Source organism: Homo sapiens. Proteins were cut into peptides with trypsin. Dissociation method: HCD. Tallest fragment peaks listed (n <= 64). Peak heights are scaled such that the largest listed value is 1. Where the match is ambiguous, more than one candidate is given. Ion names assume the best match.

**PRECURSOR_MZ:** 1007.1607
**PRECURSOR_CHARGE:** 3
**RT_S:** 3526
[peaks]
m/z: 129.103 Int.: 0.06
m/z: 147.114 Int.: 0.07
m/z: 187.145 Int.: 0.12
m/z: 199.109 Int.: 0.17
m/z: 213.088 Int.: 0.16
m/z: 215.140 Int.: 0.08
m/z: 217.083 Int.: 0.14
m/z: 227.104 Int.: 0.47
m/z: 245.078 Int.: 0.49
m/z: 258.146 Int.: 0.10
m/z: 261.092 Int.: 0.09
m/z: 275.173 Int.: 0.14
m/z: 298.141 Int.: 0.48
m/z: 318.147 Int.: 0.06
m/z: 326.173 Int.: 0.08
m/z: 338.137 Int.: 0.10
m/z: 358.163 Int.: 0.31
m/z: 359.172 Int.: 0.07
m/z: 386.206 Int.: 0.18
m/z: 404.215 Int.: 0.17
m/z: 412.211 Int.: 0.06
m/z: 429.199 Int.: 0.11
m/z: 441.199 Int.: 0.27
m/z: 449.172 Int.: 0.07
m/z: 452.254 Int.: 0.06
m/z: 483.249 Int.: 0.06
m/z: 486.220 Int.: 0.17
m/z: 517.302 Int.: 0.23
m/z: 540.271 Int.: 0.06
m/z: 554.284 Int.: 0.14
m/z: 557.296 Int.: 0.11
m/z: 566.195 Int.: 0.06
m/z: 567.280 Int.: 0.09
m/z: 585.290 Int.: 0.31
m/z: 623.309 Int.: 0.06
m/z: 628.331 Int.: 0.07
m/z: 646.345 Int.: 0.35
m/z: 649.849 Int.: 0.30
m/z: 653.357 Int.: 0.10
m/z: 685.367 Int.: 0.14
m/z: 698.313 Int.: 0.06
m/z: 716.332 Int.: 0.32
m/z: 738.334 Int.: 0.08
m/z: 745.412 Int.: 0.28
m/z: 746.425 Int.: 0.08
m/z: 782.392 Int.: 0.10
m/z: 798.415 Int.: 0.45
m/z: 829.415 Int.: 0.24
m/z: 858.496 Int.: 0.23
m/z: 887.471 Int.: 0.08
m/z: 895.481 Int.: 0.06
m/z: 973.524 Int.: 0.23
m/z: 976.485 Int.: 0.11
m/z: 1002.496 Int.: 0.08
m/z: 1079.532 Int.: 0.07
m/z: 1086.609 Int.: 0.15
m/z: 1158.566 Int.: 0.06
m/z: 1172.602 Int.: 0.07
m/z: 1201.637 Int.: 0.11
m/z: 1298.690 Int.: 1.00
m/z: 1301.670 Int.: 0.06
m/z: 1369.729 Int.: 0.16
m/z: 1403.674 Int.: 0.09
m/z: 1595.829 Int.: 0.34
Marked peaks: 147.114 (y1+) | 275.173 (y2+) | 404.215 (y3+) | 517.302 (y4+) | 646.345 (y5+) | 745.412 (y6+) | 858.496 (y7+) | 973.524 (y8+) | 1086.609 (y9+) | 1201.637 (y10+) | 1298.690 (y11+) | 649.849 (y11++) | 1369.729 (y12+) | 685.367 (y12++) | 1595.829 (y14+) | 798.415 (y14++) | 245.078 (b2+) | 358.163 (b3+) | 429.199 (b4+) | 486.220 (b5+) | 585.290 (b6+) | 716.332 (b7+) | 829.415 (b8+) | 976.485 (b9+) | 129.103 (y1-H2O+) | 258.146 (y2-NH3+) | 386.206 (y3-H2O+) | 628.331 (y5-H2O+) | 567.280 (b6-H2O+) | 217.083 (a2+) | 557.296 (a6+) | 199.109 (EP-CO internal) | 213.088 (PD internal) | 227.104 (EP internal) | 261.092 (ME internal) | 298.141 (PEA internal) | 326.173 (PDL internal) | 441.199 (PDLD internal) | 449.172 (STME internal) | 554.284 (PDLDL internal) | 623.309 (PEAPDL internal) | 653.357 (PDLDLV internal)
Peptide: DELAGVMIFSTMEPEAPDLDLVEIEQK, secure, 99%
Mods: none
Molecular formula: C132H211N29O47S2
Precursor error: +4.9 ppm
Species: Homo sapiens
Precursor neutral mass: 3018.460 Da
Order not fixed by the main ion series: D1-E2, S10-E13, P14-E15